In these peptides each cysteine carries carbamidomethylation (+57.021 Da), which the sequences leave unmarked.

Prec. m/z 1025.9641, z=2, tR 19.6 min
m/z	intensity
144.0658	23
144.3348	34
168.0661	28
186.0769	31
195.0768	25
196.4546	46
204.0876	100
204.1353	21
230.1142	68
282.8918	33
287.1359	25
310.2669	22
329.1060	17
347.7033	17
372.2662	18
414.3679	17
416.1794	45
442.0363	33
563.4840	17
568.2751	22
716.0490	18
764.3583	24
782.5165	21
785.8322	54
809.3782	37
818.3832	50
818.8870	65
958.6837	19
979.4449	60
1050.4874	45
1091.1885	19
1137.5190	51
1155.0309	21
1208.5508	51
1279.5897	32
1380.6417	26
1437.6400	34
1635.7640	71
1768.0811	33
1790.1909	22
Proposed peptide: TQGEPTGTAASAGSAGNNSTSGK (confident)
Molecular formula: C79H131N27O37
Calculated mass: 2049.9199 Da
Precursor mass error: -3.1 ppm
Observed mass: 2049.914 Da
Residues the ladder does not order: T1-Q2, P5-G7, G13-A15, G16-S21, G22-K23
Matched peaks:
144.0658	23	unassigned
144.3348	34	unassigned
168.0661	28	unassigned
186.0769	31	unassigned
195.0768	25	unassigned
196.4546	46	unassigned
204.0876	100	unassigned
204.1353	21	y2
230.1142	68	b2
282.8918	33	unassigned
287.1359	25	b3
310.2669	22	unassigned
329.1060	17	unassigned
347.7033	17	unassigned
372.2662	18	unassigned
414.3679	17	unassigned
416.1794	45	b4
442.0363	33	unassigned
563.4840	17	unassigned
568.2751	22	unassigned
716.0490	18	unassigned
764.3583	24	y8
782.5165	21	unassigned
785.8322	54	unassigned
809.3782	37	y19-18^2
818.3832	50	y19^2
818.8870	65	y19^2 iso1
958.6837	19	unassigned
979.4449	60	y11
1050.4874	45	y12
1091.1885	19	unassigned
1137.5190	51	y13
1155.0309	21	unassigned
1208.5508	51	y14
1279.5897	32	y15
1380.6417	26	y16
1437.6400	34	unassigned
1635.7640	71	y19
1768.0811	33	unassigned
1790.1909	22	unassigned

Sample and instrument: Species of origin: Sparus aurata. Recorded for this sample: material: skin mucus; treatment: hypoxia. The digesting enzyme was trypsin. Acquisition instrument: Q Exactive.